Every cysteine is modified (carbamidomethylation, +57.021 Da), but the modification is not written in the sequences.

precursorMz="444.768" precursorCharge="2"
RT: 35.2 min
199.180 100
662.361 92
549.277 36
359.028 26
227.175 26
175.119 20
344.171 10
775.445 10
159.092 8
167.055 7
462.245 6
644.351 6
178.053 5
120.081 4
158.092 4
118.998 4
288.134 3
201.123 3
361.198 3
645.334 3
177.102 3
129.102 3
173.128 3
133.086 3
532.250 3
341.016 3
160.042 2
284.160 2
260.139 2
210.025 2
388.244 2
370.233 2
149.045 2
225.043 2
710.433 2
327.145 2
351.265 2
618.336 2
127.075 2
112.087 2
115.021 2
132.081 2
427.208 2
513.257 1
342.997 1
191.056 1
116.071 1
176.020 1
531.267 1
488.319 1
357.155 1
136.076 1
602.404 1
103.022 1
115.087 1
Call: LIISTWR
Probability: 99%
Elemental formula: C42H69N11O10
Theoretical neutral mass: 887.5229 Da
Intensity explained: 77%
Bond coverage: 6 of 6
Stretches of unproven order: none
Ion assignments: 175.119 [y1 +R], 361.198 [y2 +W], 462.245 [y3 +T], 549.277 [y4 +S], 662.361 [y5 +I], 775.445 [y6 +I], 227.175 [b2 +LI], 158.092 [y1-NH3], 344.171 [y2-NH3], 531.267 [y4-H2O], 532.250 [y4-NH3], 644.351 [y5-H2O], 645.334 [y5-NH3], 199.180 [a2], 173.128 [int(IS-CO)], 201.123 [int(IS)], 260.139 [int(TW-CO)], 288.134 [int(TW)], 112.087 [R-NH3 immonium], 159.092 [W immonium]

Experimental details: Species of origin: Macrostomum lignano. The study identifies the proteins behind temporary adhesion in the flatworm Macrostomum lignano. Adhesive footprints from intact and tail-amputated worms, deglycosylated tail tissue, and lectin PNA pull-downs with blocked-lectin controls were analysed by LC-MS/MS after digestion with different proteases. The sample was digested using trypsin. Instrument: Q Exactive (fragmentation by HCD).